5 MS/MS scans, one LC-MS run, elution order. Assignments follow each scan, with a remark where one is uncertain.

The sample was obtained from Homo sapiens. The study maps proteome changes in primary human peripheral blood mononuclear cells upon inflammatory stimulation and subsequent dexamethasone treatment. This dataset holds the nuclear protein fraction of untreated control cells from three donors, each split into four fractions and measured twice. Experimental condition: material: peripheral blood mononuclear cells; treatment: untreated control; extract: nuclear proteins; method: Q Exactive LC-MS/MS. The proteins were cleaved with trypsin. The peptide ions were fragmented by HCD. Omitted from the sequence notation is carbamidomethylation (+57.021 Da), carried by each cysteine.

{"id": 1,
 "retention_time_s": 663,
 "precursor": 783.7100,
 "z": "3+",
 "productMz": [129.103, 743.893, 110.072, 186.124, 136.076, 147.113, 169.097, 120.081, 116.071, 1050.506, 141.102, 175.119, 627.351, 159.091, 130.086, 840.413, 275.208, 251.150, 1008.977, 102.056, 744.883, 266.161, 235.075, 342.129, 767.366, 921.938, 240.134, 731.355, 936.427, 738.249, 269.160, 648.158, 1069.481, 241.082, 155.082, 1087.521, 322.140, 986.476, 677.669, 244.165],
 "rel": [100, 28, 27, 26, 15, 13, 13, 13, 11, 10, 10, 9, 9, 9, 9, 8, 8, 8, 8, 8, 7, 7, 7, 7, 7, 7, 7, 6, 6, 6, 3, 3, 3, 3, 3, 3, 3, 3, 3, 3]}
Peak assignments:
y1+ +K: 147.113
y2+ +K: 275.208
y7+: 986.476
y8+ +T: 1087.521
y11++ +FVQ: 731.355
y13++ +AF: 840.413
y14++ +Y: 921.938
y16++ +SS: 1008.977
b2+ +GK: 186.124
y1-H2O+: 129.103
y1-NH3+: 130.086
b2-NH3+: 169.097
b3-CH4SO+: 269.160
immonium E: 102.056
immonium H: 110.072
immonium F: 120.081
immonium Y: 136.076
Potential peptides:
#1 GKM[Oxidation]SSYAFFVQTCREEHKK 0.99
Backbone bonds with an ion: 9 of 18; Observed mass: 2348.108 Da; Stretches of unproven order: G1-K2, A7-F8, F9-Q11, C13-H17

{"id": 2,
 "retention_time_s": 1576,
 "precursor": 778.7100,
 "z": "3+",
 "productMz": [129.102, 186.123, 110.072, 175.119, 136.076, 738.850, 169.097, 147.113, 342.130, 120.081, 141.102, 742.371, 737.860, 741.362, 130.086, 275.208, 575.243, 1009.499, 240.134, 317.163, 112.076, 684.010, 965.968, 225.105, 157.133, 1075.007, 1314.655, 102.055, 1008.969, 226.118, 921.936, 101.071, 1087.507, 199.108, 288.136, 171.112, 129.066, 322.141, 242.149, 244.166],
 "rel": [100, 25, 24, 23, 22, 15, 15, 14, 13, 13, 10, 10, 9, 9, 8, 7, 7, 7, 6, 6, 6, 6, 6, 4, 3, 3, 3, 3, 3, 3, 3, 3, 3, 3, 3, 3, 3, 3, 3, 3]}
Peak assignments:
y1+ +K: 147.113
y2+ +K: 275.208
y10+: 1314.655
y14++: 921.936
y16++ +SS: 1008.969
b2+ +GK: 186.123
b3+ +M: 317.163
y1-H2O+: 129.102
y1-NH3+: 130.086
b2-NH3+: 169.097
internal SYA: 322.141
immonium Q: 101.071
immonium E: 102.055
immonium H: 110.072
immonium F: 120.081
immonium Y: 136.076
Potential peptides:
#1 GKMSSYAFFVQTCREEHKK selected as M+1 0.90
Backbone bonds with an ion: 6 of 18; Observed mass: 2333.108 Da (M+1 peak); Stretches of unproven order: G1-K2, Y6-F9, V10-H17

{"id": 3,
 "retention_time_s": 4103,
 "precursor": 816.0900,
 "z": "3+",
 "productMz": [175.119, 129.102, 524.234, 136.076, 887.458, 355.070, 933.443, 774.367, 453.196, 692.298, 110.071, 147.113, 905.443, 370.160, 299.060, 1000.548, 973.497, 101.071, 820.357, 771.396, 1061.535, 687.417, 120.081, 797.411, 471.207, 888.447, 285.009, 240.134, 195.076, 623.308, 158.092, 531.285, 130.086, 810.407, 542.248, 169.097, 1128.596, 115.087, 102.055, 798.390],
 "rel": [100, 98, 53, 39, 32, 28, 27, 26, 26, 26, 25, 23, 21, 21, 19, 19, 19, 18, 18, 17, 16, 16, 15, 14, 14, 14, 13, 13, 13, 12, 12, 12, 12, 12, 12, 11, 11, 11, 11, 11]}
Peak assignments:
y1+ +R: 175.119
y4+ +ENL: 531.285
y6+ +NE: 774.367
y7+ +L: 887.458
y8+ +L: 1000.548
y9+ +Q: 1128.596
b5+: 692.298
b6+ +Q: 820.357
b7+ +L: 933.443
b8+ +K: 1061.535
y1-NH3+: 158.092
b12-NH3++: 771.396
a1+: 101.071
a7+: 905.443
immonium E: 102.055
immonium Y: 136.076
Potential peptides:
#1 QRYEDQLKQQQLLNEENLR selected as M+1 0.90
Backbone bonds with an ion: 10 of 18; Observed mass: 2445.248 Da (M+1 peak); Stretches of unproven order: Q1-D5, N14-E15, E16-L18

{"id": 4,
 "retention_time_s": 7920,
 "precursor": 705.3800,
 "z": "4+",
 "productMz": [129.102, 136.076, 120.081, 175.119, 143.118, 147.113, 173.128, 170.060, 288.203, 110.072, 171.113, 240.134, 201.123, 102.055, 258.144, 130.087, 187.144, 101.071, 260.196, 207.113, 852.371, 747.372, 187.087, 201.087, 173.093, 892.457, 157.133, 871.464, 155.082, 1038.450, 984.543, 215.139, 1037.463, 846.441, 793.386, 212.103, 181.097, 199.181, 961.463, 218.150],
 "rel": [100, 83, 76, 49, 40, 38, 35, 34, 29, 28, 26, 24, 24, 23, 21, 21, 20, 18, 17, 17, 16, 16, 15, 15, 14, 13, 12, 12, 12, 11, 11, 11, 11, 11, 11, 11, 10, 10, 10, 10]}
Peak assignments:
y1+ +R: 175.119
y6+: 747.372
y7+ +V: 846.441
y8+ +D: 961.463
b9+: 871.464
b10+ +L: 984.543
a1+: 102.055
immonium Y: 136.076
Potential peptides:
#1 ERSGVSLAALKKALAAAGYDVEKNNSR 0.60
Observed mass: 2817.491 Da

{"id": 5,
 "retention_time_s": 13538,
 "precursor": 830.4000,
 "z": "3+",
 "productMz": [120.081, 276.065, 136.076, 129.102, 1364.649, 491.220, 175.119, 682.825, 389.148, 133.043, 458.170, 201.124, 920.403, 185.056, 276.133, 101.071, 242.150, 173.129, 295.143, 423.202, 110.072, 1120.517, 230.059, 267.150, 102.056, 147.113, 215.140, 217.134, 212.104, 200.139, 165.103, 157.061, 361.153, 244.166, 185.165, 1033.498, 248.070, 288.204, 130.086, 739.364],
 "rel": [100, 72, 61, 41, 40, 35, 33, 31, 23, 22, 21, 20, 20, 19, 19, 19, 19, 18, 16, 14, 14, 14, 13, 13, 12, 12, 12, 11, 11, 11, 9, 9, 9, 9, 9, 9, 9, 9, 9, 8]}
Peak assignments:
y1+ +R: 175.119
y5+: 491.220
y9+: 920.403
y10+ +L: 1033.498
y11+ +S: 1120.517
y13+ +PF: 1364.649
y13++: 682.825
y14++ +L: 739.364
b2+ +CD: 276.065
b3+ +I: 389.148
b4-H2O+: 458.170
a1+: 133.043
a2+: 248.070
a3+: 361.153
internal IS-CO: 173.129
internal IS: 201.124
internal LQ: 242.150
internal FF-CO: 267.150
internal QF: 276.133
internal FF: 295.143
internal QFF: 423.202
immonium Q: 101.071
immonium E: 102.056
immonium F: 120.081
Potential peptides:
#1 CDISLQFFLPFSLGKEDGSGDR selected as M+1 0.90
Backbone bonds with an ion: 9 of 21; Observed mass: 2488.178 Da (M+1 peak); Stretches of unproven order: C1-D2, S4-F8, P10-F11, G14-D17, G18-D21